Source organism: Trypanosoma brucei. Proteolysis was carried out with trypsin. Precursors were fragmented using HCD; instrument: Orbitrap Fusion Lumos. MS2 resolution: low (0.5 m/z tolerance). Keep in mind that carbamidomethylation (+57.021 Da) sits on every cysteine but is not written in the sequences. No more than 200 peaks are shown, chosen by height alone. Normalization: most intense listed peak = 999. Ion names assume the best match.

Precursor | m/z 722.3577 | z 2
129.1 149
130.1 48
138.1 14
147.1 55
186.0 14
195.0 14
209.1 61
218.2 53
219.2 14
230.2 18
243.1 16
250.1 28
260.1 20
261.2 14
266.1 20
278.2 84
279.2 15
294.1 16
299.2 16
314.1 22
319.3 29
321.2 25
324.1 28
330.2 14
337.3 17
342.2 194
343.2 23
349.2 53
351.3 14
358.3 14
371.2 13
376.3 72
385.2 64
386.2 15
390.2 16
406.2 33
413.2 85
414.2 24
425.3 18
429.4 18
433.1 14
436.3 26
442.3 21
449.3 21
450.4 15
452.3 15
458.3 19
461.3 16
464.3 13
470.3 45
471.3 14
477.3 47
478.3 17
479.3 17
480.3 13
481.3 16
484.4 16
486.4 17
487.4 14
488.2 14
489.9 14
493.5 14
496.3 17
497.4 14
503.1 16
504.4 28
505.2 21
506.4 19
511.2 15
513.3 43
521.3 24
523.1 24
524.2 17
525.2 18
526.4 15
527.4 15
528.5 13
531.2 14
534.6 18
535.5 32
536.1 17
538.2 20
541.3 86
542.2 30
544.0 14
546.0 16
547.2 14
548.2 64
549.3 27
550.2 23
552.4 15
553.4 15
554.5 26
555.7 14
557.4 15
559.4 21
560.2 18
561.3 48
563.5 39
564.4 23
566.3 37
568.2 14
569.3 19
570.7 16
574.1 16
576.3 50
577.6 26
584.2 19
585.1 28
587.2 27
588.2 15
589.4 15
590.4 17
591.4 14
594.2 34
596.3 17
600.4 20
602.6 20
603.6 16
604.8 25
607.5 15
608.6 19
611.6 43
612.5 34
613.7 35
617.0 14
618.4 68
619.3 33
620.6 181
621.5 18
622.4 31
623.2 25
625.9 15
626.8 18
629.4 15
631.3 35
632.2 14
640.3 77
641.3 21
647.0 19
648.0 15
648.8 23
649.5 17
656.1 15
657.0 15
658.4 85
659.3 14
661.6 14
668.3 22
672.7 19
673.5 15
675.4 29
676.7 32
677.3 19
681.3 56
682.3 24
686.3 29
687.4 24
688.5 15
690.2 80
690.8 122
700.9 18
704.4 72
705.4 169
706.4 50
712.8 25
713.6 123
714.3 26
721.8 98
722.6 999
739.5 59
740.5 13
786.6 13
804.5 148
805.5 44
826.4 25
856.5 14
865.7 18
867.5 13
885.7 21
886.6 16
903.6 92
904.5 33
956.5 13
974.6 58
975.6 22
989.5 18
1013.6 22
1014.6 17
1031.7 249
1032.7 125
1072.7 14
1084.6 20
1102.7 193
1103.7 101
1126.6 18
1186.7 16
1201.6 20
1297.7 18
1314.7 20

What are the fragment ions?
y1 +K: 147.1
y2 +A: 218.2
y3 +T: 319.3
y4 +G: 376.3
y5 +Q: 504.4
y6 +G: 561.3
y7 +G: 618.4
y8 +S: 705.4
y9 +V: 804.5
y10 +V: 903.6
y11 +A: 974.6
y12 +G: 1031.7
y13 +A: 1102.7
y14(2+) +H: 620.6
y15(2+) +G: 648.8
b3 +M[Oxidation]GH: 342.2
b4 +A: 413.2
b5 +G: 470.3
b6 +A: 541.3
b7 +V: 640.3
b8 +V: 739.5
b9 +S: 826.4
b15: 1297.7
y1-H2O: 129.1
y4-H2O: 358.3
y11-H2O: 956.5
y12-H2O: 1013.6
y13-H2O: 1084.6
b3-H2O: 324.1
b7-H2O: 622.4
a3: 314.1
a4: 385.2
a5: 442.3
a6: 513.3
prec-H2O(2+): 713.6
b4 M+1: 414.2
b5 M+1: 471.3
b6 M+1: 542.2
y7 M+1: 619.3
b7 M+1: 641.3
y8 M+1: 706.4
b8 M+1: 740.5
y9 M+1: 805.5
y10 M+1: 904.5
y11 M+1: 975.6
y12-H2O M+1: 1014.6
y12 M+1: 1032.7
y13 M+1: 1103.7

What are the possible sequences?
M[Oxidation]GHAGAVVSGGQGTAK [99%]

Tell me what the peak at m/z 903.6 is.
The ion at m/z 903.6 is y10, corresponding to the last 10 residues (VVSGGQGTAK), charge 1+.

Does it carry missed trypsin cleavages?
The peptide contains none.

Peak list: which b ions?
b3, b4, b5, b6, b7, b8, b9 and b15.